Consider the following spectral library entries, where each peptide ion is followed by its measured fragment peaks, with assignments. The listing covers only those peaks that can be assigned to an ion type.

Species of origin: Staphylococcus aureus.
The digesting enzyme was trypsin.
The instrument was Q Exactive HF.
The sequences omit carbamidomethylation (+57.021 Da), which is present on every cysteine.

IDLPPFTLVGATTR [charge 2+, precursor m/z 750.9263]
"120.081","1000"(imm F)  "1062.594","495"(y10)  "580.327","401"(y11++)
"229.118","258"(b2)  "818.473","245"(y8)  "505.274","237"(y5)
"1159.648","206"(y11)  "604.341","198"(y6)  "965.542","158"(y9)
"175.119","156"(y1)  "717.426","146"(y7)  "201.123","146"(a2)
"228.134","133"(int. VGA)  "342.203","108"(b3)  "346.176","74"(int. PFT)
"326.171","72"(int. DLP)  "324.191","68"(b3-H2O)  "531.800","66"(y10++)
"342.180","51"(int. PPF)
Match confidence: very strong, 99%